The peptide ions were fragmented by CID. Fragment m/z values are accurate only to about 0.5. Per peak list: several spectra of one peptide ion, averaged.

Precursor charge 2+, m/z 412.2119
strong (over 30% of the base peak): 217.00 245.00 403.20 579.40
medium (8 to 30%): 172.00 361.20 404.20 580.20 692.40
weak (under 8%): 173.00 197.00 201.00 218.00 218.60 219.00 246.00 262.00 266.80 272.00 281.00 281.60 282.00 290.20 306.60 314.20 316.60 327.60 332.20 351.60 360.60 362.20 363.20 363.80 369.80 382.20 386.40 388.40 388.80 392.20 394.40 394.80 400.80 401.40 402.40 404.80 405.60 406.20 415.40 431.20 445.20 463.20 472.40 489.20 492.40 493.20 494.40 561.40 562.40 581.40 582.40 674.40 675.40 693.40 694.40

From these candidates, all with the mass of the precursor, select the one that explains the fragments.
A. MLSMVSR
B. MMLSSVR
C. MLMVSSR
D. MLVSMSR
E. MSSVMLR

A. The b and y ion matches total 10 for A, 5 for B, 6 for C, 7 for D and 4 for E.

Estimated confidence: firm, 98%
Annotation: 262.00 y2+; 361.20 y3+; 492.40 y4+; 579.40 y5+; 692.40 y6+; 245.00 b2+; 332.20 b3+; 561.40 y5-H2O+; 217.00 a2+; 403.20 p-H2O++; 362.20 y3+ iso1; 493.20 y4+ iso1; 693.40 y6+ iso1